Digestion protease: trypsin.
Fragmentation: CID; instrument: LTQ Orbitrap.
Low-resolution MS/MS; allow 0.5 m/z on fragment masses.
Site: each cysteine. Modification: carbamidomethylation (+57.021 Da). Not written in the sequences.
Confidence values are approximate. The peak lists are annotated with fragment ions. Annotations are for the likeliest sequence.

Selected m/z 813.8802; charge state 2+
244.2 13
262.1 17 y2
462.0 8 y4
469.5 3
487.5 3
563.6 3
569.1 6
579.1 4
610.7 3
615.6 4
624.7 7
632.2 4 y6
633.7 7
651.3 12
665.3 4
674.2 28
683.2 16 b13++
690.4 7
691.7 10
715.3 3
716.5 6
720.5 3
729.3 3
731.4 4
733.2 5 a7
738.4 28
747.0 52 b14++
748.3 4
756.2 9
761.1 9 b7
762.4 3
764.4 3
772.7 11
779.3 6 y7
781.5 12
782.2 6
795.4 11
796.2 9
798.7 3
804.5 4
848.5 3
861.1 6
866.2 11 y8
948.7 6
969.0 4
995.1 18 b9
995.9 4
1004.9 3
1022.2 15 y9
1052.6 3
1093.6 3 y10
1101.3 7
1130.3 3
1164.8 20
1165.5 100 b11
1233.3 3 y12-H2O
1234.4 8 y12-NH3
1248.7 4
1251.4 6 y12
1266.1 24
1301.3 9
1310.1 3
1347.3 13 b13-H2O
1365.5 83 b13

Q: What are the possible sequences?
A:
#1 M[Oxidation]VEGTARSM[Oxidation]GITVQD [near certain, 99%]

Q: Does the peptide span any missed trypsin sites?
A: The number of missed sites is 1: after R7.